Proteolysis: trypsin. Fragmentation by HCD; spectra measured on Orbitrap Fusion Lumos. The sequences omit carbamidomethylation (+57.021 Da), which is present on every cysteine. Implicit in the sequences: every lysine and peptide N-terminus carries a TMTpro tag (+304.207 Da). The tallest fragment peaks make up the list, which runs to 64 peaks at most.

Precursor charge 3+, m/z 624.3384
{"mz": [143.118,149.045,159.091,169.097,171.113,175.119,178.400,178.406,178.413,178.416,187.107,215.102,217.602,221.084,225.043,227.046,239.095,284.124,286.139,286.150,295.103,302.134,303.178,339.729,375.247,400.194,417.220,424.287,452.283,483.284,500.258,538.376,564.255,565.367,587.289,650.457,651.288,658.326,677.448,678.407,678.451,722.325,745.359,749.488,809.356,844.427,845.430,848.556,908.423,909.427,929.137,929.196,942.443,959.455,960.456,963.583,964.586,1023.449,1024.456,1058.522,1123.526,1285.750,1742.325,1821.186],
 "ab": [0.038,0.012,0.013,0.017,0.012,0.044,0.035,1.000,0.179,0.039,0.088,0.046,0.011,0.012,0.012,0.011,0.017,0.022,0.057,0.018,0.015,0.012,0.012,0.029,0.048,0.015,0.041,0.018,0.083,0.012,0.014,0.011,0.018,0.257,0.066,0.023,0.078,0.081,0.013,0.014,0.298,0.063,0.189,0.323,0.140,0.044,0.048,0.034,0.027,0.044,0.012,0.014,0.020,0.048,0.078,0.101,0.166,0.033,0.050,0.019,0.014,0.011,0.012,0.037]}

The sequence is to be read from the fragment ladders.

Converting the precursor at m/z 624.3384 (3+) to neutral mass gives 1869.993 Da.

y-ion series, C-terminus onward, starting at 19.018 (water plus a proton):
y1 175.119: +156.101 = R
y2 303.178: +128.059 = Q
y3 417.220: +114.042 = N
y4 564.255: +147.035 = M(+15.99)
y5 651.288: +87.033 = S
y6 722.325: +71.037 = A
y7 809.356: +87.031 = S
y8 908.423: +99.067 = V
y9 1023.449: +115.026 = D
Beyond the last y ion, up to the whole peptide (MH+): 847.55 = a gap, left open

We read the b series from the N-terminus, starting from a proton (1.007):
b1 452.283: +451.276 = F with the terminal +304.21
b2 565.367: +113.084 = L/I
b3 678.451: +113.084 = L/I
b4 749.488: +71.037 = A
b5 848.556: +99.068 = V
b6 963.583: +115.027 = D

The peptide in the match is FLLAVDVSASM[Oxidation]NQR, at 1869.994 Da by calculation. These steps cannot tell L from I.

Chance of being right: 0.99
Fragment matches: {"y1": 175.119, "internal DVS-H2O": 284.124, "internal AVD": 286.139, "y2-NH3": 286.150, "internal DVS": 302.134, "y2": 303.178, "y3-NH3": 400.194, "y3": 417.220, "a1": 424.287, "b1": 452.283, "y4-CH4SO": 500.258, "y4": 564.255, "b2": 565.367, "y5-CH4SO": 587.289, "a3": 650.457, "y5": 651.288, "y6-CH4SO": 658.326, "b3": 678.451, "y6": 722.325, "y7-CH4SO": 745.359, "b4": 749.488, "y7": 809.356, "y8-CH4SO": 844.427, "y8-CH4SO isotope": 845.430, "b5": 848.556, "y8": 908.423, "y9-CH4SO": 959.455, "b6": 963.583, "y9": 1023.449, "y10-CH4SO": 1058.522}